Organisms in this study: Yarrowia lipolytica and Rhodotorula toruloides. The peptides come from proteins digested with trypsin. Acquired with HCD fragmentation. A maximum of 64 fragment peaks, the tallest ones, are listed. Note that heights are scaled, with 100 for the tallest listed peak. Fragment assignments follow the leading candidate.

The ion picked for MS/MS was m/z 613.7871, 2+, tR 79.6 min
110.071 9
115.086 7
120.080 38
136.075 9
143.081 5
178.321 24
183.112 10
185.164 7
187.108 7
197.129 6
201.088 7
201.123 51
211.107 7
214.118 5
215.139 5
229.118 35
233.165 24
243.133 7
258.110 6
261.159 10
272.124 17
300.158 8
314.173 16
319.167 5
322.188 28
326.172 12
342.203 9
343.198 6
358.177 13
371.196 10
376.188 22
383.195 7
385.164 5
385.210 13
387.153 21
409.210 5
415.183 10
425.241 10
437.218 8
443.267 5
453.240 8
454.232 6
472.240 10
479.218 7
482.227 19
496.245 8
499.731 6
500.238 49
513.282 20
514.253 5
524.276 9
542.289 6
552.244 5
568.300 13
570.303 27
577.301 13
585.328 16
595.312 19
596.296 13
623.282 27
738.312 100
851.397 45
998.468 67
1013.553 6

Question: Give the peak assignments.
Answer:
322.188 → y2
437.218 → y3
552.244 → y4
623.282 → y5
738.312 → y6
851.397 → y7
998.468 → y8
499.731 → y8 2+
229.118 → b2
376.188 → b3
211.107 → b2-H2O
358.177 → b3-H2O
201.123 → a2
233.165 → internal FI-CO
261.159 → internal FI
300.158 → internal IDA
415.183 → internal IDAD
120.080 → imm F

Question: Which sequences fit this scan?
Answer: EVFIDADDFR (confidence 99%)

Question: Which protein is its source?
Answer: glutamine--tRNA ligase (RHTO0S_06e09406g, A0A061B4Y7, Rhodotorula toruloides), residues 614 to 623 (shared; other genes: 1).

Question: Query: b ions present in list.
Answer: b2 and b3.

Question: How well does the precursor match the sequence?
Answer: A theoretical m/z of 613.7880 puts the error at -1.5 ppm.

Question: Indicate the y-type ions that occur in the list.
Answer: y2, y3, y4, y5, y6, y7 and y8.